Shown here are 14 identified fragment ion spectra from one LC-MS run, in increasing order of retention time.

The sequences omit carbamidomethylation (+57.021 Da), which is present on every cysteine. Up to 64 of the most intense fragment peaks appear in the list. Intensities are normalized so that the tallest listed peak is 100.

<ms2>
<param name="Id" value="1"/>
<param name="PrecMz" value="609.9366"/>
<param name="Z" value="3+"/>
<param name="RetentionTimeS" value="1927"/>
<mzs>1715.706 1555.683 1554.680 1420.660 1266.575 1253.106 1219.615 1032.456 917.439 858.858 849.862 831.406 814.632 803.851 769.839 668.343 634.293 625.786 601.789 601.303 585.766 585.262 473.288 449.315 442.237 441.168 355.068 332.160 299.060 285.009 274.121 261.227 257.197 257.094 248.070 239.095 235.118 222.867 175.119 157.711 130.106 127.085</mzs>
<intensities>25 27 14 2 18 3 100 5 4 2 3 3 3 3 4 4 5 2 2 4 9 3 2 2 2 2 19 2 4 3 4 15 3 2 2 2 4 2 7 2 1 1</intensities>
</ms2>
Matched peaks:
y1	175.119
b2	274.121
y10^2	585.262
y8	917.439
y9	1032.456
y11	1266.575
y14	1554.680
Rank 1: LCSSNPHDSDNQNALR
Certainty: 90%
Lower-ranked matches: none
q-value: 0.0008

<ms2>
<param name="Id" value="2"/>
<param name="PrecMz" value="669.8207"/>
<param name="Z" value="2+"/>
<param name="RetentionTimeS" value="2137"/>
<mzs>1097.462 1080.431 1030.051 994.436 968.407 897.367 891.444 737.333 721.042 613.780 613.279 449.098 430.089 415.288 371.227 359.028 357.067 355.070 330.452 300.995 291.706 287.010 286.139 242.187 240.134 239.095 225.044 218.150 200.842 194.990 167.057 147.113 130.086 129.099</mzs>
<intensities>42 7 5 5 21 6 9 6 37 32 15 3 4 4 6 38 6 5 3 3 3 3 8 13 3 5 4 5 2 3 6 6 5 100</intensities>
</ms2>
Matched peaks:
y1-17	130.086
y1	147.113
y2	218.150
b2	242.187
b3	371.227
y10^2	613.279
y6	737.333
y7	897.367
y8	968.407
y9-17	1080.431
y9	1097.462
Rank 1: IKEACDFQEAK
Certainty: 99%
Lower-ranked matches: none
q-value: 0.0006

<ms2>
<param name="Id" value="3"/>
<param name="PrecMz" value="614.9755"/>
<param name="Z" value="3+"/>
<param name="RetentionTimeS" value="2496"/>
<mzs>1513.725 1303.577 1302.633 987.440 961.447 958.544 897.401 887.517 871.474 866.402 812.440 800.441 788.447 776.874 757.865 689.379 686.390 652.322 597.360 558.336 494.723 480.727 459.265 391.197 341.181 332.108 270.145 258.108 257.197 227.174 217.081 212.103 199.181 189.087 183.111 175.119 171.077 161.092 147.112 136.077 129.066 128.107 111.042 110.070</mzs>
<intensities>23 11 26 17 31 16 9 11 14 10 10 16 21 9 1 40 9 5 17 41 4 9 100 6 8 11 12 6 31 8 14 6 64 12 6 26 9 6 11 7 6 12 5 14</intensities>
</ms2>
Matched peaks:
Imm-H	110.070
internal-TS-28	161.092
internal-TS-18	171.077
y1	175.119
internal-TS	189.087
a2	199.181
internal-DT	217.081
b2	227.174
y4	459.265
y5	558.336
y6	686.390
y7	800.441
y8	871.474
Rank 1: IIDTSHM[Oxidation]SAANQVGQVR
Certainty: 90%
Lower-ranked matches: none
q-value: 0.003

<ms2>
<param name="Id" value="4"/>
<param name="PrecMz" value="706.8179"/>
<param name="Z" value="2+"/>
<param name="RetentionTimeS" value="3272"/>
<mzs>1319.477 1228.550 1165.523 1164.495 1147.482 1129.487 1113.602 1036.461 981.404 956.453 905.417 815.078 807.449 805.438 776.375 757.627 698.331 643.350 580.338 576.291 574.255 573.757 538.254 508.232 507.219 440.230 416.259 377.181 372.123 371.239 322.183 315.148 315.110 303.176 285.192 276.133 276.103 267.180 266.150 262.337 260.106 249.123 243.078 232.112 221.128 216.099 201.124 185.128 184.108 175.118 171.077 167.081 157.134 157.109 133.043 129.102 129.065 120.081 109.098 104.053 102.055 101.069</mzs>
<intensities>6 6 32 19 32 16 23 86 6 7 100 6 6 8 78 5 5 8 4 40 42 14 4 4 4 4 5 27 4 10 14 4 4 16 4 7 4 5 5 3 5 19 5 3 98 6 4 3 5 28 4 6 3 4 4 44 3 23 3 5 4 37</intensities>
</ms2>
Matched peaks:
Imm-E	102.055
Imm-M	104.053
Imm-F	120.081
Imm-C(cam)	133.043
y1-18	157.109
y1	175.118
a2	221.128
internal-QM-28	232.112
b2	249.123
internal-QM	260.106
internal-FQ	276.133
y2	303.176
b3	377.181
y3	416.259
b4	508.232
y9-18^2	573.757
y9-17^2	574.255
y4	576.291
y6	776.375
y7	905.417
y8	1036.461
y9-17	1147.482
y9	1164.495
Rank 1: TFQMEAECLQR
Certainty: 99%
Lower-ranked matches: none
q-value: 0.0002

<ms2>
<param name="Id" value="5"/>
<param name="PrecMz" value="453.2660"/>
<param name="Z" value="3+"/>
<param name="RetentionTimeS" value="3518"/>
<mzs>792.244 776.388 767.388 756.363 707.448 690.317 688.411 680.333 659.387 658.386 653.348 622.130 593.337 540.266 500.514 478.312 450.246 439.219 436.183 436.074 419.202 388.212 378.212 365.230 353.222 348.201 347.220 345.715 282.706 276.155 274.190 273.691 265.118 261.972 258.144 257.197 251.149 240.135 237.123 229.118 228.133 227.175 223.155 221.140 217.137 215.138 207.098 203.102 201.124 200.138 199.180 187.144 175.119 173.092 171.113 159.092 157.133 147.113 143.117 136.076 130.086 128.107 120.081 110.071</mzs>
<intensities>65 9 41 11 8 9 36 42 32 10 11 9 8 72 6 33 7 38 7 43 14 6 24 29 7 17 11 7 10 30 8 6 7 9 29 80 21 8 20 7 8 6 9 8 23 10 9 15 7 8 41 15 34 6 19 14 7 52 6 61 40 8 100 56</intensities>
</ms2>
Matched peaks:
Imm-H	110.071
y1-17	130.086
Imm-Y	136.076
y1	147.113
y2-18	258.144
y2	276.155
b3-18	347.220
b3-17	348.201
b6^2	353.222
b3	365.230
y3	439.219
b4	478.312
y4	540.266
y5	653.348
b6-17	688.411
y6	767.388
Rank 1: KVHLLNITYEK
Certainty: 99%
Lower-ranked matches: none
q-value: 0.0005

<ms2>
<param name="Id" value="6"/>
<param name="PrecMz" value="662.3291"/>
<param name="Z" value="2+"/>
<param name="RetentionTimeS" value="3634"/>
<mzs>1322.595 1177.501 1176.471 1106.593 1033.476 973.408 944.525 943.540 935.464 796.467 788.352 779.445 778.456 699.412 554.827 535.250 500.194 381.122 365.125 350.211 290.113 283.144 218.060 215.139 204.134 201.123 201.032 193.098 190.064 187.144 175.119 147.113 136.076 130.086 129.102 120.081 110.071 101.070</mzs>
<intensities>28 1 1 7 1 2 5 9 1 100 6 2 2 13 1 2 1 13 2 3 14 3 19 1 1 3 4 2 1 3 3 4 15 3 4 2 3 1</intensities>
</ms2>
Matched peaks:
Imm-F	120.081
Imm-Y	136.076
y1	175.119
a2	190.064
b2	218.060
y7^2	350.211
b3	381.122
y7	699.412
y8-18	778.456
y8-17	779.445
y8	796.467
y9	943.540
y10	1106.593
Rank 1: GCYFPPAAVVSR
Certainty: 90%
Lower-ranked matches: none
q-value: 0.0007

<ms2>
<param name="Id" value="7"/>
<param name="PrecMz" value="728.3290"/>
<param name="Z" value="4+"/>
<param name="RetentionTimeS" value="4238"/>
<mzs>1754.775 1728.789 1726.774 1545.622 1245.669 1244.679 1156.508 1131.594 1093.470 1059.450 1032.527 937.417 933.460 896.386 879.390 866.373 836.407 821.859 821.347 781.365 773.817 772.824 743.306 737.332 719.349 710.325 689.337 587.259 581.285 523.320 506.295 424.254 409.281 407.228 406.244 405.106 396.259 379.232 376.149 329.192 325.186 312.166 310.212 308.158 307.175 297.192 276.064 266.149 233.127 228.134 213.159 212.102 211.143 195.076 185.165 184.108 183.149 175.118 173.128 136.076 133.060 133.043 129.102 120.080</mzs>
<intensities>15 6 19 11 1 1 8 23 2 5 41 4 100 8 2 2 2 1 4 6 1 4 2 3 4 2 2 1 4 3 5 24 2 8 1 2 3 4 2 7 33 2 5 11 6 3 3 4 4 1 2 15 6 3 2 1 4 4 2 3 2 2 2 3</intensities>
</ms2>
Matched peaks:
Imm-F	120.080
Imm-C(cam)	133.043
Imm-Y	136.076
y1	175.118
b2	276.064
y4	581.285
y5	710.325
b6	743.306
b12^2	772.824
y6	781.365
b13^2	821.347
y7	896.386
y8	1059.450
y9	1156.508
a14	1726.774
b14	1754.775
Rank 1: DCVRPDCCPIRDPIPYDAECFVR
Certainty: 90%
Lower-ranked matches: none
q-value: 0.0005
Probable second peptide in the scan: NPLVVPFCTVPGR, 2+, precursor 728.39. Ions: b2 212.102, b3 325.186, y3 329.192, b4 424.254, b5 523.320, y6 689.337, y7 836.407, y8 933.460, y9 1032.527, y10 1131.594, y11 1244.679

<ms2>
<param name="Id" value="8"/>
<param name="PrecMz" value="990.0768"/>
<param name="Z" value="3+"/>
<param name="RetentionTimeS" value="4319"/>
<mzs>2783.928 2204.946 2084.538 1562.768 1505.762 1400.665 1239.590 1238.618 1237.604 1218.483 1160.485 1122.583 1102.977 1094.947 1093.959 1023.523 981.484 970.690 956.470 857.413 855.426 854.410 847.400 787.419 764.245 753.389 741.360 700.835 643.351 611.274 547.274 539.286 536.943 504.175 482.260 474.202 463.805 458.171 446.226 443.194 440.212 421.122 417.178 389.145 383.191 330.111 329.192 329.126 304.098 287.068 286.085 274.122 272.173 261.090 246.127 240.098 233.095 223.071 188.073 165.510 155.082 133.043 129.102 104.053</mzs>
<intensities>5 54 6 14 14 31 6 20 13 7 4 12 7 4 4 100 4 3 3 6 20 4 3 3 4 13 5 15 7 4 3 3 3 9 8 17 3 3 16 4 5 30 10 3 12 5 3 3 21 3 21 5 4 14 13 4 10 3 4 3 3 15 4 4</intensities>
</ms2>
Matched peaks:
Imm-M	104.053
y1-18	129.102
Imm-C(cam)	133.043
a2	233.095
b2	261.090
internal-PCA	329.126
b3	421.122
y4	446.226
internal-PCAE	458.171
internal-CIDD	504.175
y5	547.274
y12^2	700.835
b6	764.245
y7	847.400
y19-18^2	1093.959
y19^2	1102.977
y20^2	1160.485
y12	1400.665
y19	2204.946
Rank 1: MECIDDPCAESEMPLDLDHYTPSDK
Certainty: 90%
Lower-ranked matches: none
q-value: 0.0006

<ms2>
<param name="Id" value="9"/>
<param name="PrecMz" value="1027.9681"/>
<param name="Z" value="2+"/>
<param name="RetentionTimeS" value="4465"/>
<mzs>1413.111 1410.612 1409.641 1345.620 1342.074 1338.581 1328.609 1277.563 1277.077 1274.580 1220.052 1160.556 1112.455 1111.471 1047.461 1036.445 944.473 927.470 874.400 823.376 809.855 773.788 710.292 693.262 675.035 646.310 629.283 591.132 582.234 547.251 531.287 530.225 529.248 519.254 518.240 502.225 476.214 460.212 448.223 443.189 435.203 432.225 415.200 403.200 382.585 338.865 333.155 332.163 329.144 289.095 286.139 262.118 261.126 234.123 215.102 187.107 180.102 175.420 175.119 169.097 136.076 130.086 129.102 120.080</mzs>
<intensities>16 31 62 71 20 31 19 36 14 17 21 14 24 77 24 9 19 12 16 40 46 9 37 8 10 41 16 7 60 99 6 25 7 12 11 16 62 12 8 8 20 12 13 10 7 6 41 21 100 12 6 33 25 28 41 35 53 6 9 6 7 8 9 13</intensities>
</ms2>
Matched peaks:
Imm-F	120.080
y1-18	129.102
y1-17	130.086
a2	187.107
b2	215.102
internal-NF-28	234.123
internal-NF	262.118
internal-CQ	289.095
b3	329.144
internal-NFA	333.155
internal-VNFA	432.225
y3	435.203
b4	476.214
y4-64	518.240
a5	519.254
b5-18	529.248
b5-17	530.225
b5	547.251
y4	582.234
b6-17	629.283
b6	646.310
y5-17	693.262
y5	710.292
y6	823.376
b9-17	927.470
b9	944.473
y8-64	1047.461
y8	1111.471
y9-64	1160.556
b12-17	1328.609
y10	1338.581
y11	1409.641
Rank 1: DVNFAVANLCQLQM[Oxidation]CQK
Certainty: 90%
Lower-ranked matches: none
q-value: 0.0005

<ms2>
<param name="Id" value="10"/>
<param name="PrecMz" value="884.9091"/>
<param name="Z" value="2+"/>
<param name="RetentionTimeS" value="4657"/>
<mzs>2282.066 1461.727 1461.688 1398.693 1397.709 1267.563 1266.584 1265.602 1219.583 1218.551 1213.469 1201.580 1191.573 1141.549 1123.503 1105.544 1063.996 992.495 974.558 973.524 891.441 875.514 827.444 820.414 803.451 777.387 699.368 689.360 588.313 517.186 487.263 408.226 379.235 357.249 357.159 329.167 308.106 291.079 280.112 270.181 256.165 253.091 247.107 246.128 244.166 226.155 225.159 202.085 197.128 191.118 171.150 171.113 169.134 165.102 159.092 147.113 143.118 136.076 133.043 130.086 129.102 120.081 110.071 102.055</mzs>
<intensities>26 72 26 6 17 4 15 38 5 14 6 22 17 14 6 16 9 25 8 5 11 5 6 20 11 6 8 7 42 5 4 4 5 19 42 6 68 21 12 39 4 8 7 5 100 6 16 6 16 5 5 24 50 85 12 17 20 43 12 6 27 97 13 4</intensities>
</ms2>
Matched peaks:
Imm-F	120.081
y1-18	129.102
y1-17	130.086
Imm-C(cam)	133.043
y1	147.113
Imm-W	159.092
y2-18	226.155
y2	244.166
a2	280.112
b2	308.106
internal-CPV	357.159
y3	357.249
y6	777.387
y7-64	827.444
y7	891.441
y8	992.495
y10	1265.602
y12	1461.727
Rank 1: FCPVCLTNM[Oxidation]SWLPK
Certainty: 90%
Lower-ranked matches: none
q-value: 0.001

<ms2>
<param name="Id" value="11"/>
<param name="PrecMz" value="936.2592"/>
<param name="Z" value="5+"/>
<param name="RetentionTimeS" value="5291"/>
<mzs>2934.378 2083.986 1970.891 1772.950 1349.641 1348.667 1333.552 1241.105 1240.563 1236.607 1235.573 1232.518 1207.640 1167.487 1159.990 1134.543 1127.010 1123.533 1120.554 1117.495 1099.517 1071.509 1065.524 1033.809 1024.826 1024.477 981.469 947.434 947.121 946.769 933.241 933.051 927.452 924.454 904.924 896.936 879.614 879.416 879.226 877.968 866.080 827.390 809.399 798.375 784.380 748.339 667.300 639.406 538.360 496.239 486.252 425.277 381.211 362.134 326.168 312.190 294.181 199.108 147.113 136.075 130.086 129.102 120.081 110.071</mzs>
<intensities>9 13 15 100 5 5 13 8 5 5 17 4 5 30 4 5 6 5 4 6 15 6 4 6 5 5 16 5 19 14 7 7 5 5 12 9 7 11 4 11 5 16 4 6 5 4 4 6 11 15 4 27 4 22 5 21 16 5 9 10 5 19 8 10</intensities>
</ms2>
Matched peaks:
Imm-H	110.071
y1-18	129.102
y1-17	130.086
Imm-Y	136.075
y1	147.113
internal-PID	326.168
y3	381.211
internal-IKDE	486.252
y4	496.239
b13^2	748.339
y21^3	827.390
b16^2	904.924
y8	924.454
b24^3	946.769
y9	981.469
b19^2	1099.517
y19^2	1123.533
Rank 1: TALHYACQLGNHEVVDYLLPHYENPYIKDELGMSPIDYAK
Certainty: 90%
Lower-ranked matches: none
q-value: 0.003

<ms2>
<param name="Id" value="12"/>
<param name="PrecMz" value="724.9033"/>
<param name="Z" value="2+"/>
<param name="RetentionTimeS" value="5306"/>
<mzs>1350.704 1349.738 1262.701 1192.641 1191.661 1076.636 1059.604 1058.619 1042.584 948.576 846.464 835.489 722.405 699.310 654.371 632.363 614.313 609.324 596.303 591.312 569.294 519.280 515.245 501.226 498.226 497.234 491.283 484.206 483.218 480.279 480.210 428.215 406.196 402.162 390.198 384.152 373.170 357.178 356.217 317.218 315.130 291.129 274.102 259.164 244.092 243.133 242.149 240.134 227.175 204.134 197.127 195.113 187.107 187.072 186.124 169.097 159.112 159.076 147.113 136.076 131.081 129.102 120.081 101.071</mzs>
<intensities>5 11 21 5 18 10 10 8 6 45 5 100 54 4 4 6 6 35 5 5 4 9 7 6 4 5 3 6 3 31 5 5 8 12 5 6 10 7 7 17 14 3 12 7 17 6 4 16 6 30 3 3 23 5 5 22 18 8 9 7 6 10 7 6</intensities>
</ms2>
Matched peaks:
Imm-Q	101.071
y1-18	129.102
internal-SA-28	131.081
Imm-Y	136.076
y1	147.113
internal-SA	159.076
a2	159.112
b2-18	169.097
y2-18	186.124
internal-AD	187.072
b2	187.107
y2	204.134
internal-IL	227.175
b3-18	240.134
internal-QI	242.149
internal-LE	243.133
internal-DQ	244.092
internal-SAD	274.102
internal-ADQ	315.130
y3	317.218
internal-LLE	356.217
internal-DQI	357.178
b4	373.170
internal-SADQ	402.162
internal-LEY	406.196
internal-ADQI	428.215
y4	480.279
b5-18	483.218
b5-17	484.206
b5	501.226
internal-LLEY	519.280
y5-18	591.312
b6-18	596.303
y5	609.324
b6	614.313
y6	722.405
y7	835.489
y8	948.576
y9-18	1058.619
y9-17	1059.604
y9	1076.636
y10	1191.661
y11	1262.701
y12	1349.738
Rank 1: VSADQILLEYLGK
Certainty: 99%
Lower-ranked matches: none
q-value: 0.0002

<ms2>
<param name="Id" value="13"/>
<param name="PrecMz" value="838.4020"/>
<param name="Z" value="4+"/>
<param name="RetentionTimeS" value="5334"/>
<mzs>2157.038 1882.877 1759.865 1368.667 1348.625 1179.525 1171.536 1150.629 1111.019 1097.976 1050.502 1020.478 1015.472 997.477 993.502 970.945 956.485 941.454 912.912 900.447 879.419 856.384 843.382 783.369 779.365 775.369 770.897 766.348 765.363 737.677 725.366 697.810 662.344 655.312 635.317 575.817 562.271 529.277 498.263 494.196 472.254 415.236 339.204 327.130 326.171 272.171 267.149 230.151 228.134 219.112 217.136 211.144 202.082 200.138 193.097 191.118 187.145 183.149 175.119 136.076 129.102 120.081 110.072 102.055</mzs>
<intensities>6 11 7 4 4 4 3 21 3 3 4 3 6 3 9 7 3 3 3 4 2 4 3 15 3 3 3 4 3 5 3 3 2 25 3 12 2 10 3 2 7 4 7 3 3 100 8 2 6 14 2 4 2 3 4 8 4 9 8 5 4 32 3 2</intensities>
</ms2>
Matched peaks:
Imm-H	110.072
Imm-F	120.081
y1	175.119
internal-PL-28	183.149
a2	191.118
internal-NS	202.082
internal-PL	211.144
b2	219.112
internal-AVG	228.134
y2	272.171
internal-PND	327.130
internal-PLQ	339.204
y6	655.312
y7-18	765.363
y7-17	766.348
y7	783.369
b15^2	856.384
y8-17	879.419
b17^2	941.454
y9	993.502
b19^2	1050.502
b22^2	1179.525
b25^2	1348.625
b26-17^2	1368.667
b20	2157.038
Rank 1: FAVGDIMLMHDHVNMLGFAGNSPLQGPNDPR
Certainty: 90%
Lower-ranked matches: none
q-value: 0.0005

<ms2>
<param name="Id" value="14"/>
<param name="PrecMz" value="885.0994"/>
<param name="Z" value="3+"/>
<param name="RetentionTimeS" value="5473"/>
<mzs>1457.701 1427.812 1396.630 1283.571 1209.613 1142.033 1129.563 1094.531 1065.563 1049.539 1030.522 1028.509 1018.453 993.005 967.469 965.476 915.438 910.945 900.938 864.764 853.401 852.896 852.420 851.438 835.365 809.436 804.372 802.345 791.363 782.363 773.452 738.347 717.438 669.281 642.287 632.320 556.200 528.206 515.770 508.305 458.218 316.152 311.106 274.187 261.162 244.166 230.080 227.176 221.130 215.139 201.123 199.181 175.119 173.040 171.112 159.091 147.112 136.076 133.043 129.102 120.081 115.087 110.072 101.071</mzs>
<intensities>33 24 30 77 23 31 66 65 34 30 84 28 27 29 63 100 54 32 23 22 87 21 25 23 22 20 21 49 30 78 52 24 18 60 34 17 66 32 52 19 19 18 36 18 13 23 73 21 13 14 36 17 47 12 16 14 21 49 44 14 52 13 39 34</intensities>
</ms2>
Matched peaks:
Imm-Q	101.071
Imm-H	110.072
y1	175.119
y7^2	458.218
a5	528.206
b5	556.200
b12^2	642.287
b6	669.281
y6-64	738.347
b7	782.363
y6	802.345
b15-18^2	804.372
y7-64	851.438
b8	853.401
y15^2	900.938
y7	915.438
y17^2	993.005
y8	1028.509
y18^2	1049.539
y9-64	1065.563
y9	1129.563
b12	1283.571
Rank 1: DSDTHILASLDDIQTLLDDHIM[Oxidation]R
Certainty: 90%
Lower-ranked matches: none
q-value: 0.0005

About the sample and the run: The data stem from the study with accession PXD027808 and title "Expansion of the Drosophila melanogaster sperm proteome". The sample was taken from Drosophila melanogaster. Sperm in LDS buffer with reducing agent, 1D SDS-PAGE, in-gel trypsin digestion; nano C18 EASY-spray column, 120 min acetonitrile gradient; Q Exactive, data-dependent Top 20 MS/MS. The sample: strain: w1118; material: sperm from seminal vesicles; time: 7 days old; medium: cornmeal medium. Digestion protease: trypsin. Instrument for these spectra: Q Exactive.